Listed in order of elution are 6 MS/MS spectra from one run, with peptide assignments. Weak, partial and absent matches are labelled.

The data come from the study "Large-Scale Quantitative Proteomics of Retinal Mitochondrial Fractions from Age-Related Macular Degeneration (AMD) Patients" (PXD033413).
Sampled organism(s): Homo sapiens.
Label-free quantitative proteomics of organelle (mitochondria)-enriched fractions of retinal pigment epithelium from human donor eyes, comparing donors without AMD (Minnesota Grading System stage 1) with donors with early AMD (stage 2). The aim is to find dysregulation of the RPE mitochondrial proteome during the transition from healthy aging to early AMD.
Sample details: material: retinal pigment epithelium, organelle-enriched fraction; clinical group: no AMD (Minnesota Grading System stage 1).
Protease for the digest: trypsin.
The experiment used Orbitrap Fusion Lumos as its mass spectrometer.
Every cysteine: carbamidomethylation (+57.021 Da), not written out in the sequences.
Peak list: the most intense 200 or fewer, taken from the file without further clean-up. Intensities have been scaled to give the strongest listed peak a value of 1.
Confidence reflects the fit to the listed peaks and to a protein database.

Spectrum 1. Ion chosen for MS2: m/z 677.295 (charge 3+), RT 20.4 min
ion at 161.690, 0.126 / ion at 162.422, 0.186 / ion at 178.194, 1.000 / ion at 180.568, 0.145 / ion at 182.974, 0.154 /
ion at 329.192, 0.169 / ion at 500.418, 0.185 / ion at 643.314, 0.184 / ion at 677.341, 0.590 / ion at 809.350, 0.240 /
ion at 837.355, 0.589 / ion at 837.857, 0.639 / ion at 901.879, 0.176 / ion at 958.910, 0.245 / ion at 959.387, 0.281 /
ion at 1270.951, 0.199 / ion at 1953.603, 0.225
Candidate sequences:
* LDQGGCDNDRQQGAGEPGR (0.60)
Measured neutral mass: 2028.863 Da
Marked peaks:
329.192 y3
643.314 y7
837.355 y16^2
958.910 y18^2
837.857 y16^2 M+1

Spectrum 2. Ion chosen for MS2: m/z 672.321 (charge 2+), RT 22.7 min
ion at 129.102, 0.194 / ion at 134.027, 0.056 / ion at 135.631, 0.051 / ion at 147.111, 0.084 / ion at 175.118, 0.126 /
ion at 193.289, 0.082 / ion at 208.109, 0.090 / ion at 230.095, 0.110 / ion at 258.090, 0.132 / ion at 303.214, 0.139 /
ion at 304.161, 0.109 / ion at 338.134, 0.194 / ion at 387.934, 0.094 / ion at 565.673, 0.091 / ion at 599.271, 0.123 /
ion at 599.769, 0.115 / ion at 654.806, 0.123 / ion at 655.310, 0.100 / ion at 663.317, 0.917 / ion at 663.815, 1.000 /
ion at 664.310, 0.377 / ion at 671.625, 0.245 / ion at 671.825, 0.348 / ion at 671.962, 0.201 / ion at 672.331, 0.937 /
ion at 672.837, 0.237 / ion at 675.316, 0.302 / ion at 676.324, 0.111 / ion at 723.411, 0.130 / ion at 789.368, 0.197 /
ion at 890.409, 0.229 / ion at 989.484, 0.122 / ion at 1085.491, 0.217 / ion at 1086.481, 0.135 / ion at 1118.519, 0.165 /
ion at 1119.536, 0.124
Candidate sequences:
* QPEVTNPCDRK (0.99)
Modifications: only the fixed ones | Measured neutral mass: 1342.627 Da
Marked peaks:
147.111 y1
303.214 y2
675.316 y5
789.368 y6
890.409 y7
989.484 y8
1118.519 y9
599.271 b10^2
129.102 y1-H2O
208.109 b2-H2O
338.134 b3-NH3
663.317 prec-H2O^2
663.815 prec-NH3^2
230.095 int. PC-CO
258.090 int. PC
599.769 b10^2 M+1
664.310 prec-NH3^2 M+1
676.324 y5 M+1

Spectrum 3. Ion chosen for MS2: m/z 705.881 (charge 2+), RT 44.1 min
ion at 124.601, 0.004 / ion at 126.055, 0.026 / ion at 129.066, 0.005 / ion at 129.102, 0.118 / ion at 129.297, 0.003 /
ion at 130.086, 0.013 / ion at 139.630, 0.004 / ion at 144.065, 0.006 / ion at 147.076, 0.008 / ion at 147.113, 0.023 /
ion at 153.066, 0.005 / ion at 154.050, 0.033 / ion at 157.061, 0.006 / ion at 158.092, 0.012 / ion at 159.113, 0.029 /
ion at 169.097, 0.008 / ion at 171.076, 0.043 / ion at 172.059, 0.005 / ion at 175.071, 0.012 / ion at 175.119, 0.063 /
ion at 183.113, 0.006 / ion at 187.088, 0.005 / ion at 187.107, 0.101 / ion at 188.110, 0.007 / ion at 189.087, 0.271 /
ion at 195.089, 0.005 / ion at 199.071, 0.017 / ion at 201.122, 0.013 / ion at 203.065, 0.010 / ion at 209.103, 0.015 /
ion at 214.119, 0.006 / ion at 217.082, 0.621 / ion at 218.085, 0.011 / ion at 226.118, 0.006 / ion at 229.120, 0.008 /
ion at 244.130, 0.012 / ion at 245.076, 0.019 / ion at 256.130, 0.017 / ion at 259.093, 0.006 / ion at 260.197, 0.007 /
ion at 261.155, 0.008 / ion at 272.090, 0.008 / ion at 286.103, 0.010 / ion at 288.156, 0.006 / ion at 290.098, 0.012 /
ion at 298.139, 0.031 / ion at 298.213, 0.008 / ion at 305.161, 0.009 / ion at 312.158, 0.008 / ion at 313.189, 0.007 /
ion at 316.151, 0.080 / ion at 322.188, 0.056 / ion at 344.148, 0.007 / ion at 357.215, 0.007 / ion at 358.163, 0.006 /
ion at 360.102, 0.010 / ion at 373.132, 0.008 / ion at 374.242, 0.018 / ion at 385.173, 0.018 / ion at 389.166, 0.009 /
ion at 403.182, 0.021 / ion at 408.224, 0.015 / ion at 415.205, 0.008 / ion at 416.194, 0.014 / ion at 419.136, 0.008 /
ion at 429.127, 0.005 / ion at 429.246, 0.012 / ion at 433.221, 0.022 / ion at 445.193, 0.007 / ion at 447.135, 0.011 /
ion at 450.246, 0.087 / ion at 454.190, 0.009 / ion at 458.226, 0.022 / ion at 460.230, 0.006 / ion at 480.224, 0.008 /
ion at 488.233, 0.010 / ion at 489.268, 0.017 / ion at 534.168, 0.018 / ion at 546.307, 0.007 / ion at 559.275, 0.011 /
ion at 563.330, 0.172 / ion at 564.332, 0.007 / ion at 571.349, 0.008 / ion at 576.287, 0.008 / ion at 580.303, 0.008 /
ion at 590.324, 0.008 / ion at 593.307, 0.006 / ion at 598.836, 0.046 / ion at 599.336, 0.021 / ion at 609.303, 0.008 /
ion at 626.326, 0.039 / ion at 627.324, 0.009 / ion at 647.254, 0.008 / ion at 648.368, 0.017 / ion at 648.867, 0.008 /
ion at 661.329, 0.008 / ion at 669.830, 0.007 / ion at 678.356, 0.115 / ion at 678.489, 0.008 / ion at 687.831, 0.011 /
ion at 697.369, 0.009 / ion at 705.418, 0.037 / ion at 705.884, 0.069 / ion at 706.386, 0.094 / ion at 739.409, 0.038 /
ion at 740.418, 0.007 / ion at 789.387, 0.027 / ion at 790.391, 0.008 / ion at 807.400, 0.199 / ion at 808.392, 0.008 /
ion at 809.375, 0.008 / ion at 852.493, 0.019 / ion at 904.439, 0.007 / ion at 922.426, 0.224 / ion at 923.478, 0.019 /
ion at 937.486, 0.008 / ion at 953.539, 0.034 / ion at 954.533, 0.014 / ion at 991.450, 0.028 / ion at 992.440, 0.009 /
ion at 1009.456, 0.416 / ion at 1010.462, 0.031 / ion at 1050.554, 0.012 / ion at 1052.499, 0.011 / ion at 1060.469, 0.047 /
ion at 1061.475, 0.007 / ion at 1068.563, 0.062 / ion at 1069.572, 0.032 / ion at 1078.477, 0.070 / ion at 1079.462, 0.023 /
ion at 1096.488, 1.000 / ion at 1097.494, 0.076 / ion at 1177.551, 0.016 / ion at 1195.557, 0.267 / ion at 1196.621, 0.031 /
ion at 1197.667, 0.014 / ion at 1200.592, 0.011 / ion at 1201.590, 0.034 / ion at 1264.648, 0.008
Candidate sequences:
* DVKDTILHDNLK (0.90)
Modifications: none | Measured neutral mass: 1409.747 Da
Marked peaks:
147.113 y1
260.197 y2
374.242 y3
489.268 y4
626.326 y5
739.409 y6
852.493 y7
953.539 y8
1068.563 y9
598.836 y10^2
648.368 y11^2
458.226 b4
559.275 b5
576.287 b10^2
1264.648 b11
129.102 y1-H2O
130.086 y1-NH3
357.215 y3-NH3
609.303 y5-NH3
1050.554 y9-H2O
590.324 y10-NH3^2
187.107 a2
697.369 prec-NH3^2
705.884 prec^2
188.110 a2 M+1
599.336 y10^2 M+1
627.324 y5 M+1
648.867 y11^2 M+1
706.386 prec^2 M+1
740.418 y6 M+1
1069.572 y9 M+1

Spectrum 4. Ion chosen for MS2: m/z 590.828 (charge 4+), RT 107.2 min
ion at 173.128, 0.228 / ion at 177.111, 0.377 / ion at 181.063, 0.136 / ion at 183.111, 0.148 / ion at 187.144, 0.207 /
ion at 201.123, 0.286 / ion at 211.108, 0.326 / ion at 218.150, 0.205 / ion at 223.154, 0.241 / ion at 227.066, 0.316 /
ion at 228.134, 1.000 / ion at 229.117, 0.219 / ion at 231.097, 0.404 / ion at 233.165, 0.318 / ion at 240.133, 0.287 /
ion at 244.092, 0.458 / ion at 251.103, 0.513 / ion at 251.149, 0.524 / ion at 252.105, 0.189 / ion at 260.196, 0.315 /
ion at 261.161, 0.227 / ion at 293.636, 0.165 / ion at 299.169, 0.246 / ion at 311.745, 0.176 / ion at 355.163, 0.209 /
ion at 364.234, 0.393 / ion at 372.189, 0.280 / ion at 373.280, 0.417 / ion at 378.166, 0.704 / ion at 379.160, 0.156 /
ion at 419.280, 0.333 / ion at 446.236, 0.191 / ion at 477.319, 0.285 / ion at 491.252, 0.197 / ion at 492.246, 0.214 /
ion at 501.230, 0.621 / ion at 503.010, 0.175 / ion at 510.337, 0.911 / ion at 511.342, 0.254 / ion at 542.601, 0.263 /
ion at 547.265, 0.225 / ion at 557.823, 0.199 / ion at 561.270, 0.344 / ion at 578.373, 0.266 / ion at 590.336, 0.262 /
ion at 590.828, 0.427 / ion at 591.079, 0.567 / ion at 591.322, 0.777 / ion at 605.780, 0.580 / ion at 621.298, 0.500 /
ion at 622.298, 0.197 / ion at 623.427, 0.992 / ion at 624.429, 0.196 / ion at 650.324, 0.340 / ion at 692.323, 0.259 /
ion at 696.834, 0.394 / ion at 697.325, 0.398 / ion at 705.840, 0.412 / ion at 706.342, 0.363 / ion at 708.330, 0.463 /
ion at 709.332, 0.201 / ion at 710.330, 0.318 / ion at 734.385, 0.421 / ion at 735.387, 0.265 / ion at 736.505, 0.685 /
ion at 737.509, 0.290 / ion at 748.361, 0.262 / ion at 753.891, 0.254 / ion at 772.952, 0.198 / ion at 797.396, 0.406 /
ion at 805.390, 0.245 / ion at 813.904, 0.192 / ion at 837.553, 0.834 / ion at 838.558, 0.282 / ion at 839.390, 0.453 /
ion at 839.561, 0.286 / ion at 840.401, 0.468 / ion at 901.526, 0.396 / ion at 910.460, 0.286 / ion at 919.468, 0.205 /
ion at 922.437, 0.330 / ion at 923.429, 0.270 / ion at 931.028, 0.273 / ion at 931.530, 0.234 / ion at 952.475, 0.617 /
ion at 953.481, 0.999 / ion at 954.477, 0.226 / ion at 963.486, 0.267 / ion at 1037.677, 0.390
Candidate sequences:
* DQKEPPSHQYLSLTLLHLLK (0.99)
Modifications: none | Measured neutral mass: 2359.283 Da
Marked peaks:
260.196 y2
373.280 y3
187.144 y3^2
510.337 y4
623.427 y5
736.505 y6
837.553 y7
419.280 y7^2
1037.677 y9
244.092 b2
372.189 b3
501.230 b4
605.780 b10^2
705.840 b12^2
227.066 b2-NH3
355.163 b3-NH3
696.834 b12-H2O^2
697.325 b12-NH3^2
590.828 prec^4
364.234 int. LLH
477.319 int. LLHL
492.246 int. QYLS
547.265 int. PPSHQ
511.342 y4 M+1
591.079 prec^4 M+1
624.429 y5 M+1
706.342 b12^2 M+1
737.509 y6 M+1
838.558 y7 M+1
839.561 y7 M+2

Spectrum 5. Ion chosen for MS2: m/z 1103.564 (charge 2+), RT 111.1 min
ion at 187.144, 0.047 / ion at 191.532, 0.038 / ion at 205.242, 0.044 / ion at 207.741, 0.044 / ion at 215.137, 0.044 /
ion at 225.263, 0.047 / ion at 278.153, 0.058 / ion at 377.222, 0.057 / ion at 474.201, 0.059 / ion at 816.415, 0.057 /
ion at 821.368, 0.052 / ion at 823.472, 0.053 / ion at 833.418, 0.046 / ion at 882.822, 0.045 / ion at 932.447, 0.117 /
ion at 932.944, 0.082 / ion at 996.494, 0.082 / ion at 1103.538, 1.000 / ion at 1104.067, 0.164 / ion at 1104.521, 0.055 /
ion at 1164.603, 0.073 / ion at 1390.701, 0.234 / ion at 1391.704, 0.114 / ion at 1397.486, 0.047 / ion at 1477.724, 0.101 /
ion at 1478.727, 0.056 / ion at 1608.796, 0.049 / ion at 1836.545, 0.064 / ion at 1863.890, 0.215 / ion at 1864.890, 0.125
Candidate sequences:
* TLKPGTMSPEAFLQEAQVMK (0.90)
Modifications: none | Measured neutral mass: 2205.113 Da
Marked peaks:
278.153 y2
377.222 y3
833.418 y7
1164.603 y10
1390.701 y12
1477.724 y13
1608.796 y14
1863.890 y17
932.447 y17^2
996.494 y18^2
215.137 b2
816.415 b8
187.144 a2
474.201 int. PGTMS
932.944 y17^2 M+1
1391.704 y12 M+1
1478.727 y13 M+1
1864.890 y17 M+1

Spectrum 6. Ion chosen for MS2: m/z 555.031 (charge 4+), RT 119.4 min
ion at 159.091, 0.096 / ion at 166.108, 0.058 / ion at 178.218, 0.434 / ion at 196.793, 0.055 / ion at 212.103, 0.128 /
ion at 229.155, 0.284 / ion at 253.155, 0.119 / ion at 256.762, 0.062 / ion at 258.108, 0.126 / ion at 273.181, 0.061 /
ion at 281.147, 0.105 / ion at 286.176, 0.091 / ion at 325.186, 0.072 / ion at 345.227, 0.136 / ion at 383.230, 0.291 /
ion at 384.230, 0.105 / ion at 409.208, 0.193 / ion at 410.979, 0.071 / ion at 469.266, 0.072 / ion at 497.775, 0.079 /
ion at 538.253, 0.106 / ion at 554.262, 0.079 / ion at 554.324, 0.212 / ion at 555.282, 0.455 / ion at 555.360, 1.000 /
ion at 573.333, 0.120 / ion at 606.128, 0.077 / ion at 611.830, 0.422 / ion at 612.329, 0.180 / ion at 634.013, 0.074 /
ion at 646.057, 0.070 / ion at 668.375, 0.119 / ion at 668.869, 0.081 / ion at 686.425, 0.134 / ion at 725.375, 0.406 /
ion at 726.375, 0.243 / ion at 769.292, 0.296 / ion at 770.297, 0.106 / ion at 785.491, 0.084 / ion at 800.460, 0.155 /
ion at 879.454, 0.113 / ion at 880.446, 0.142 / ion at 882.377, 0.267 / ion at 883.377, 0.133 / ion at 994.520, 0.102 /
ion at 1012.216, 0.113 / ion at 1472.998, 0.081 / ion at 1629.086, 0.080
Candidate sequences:
* VHNGMDDLILDGHNILDGLR (0.90)
Modifications: none | Measured neutral mass: 2216.095 Da
Marked peaks:
345.227 y3
573.333 y5
686.425 y6
800.460 y7
469.266 y8^2
497.775 y9^2
611.830 y11^2
668.375 y12^2
769.292 b7
882.377 b8
612.329 y11^2 M+1
770.297 b7 M+1
883.377 b8 M+1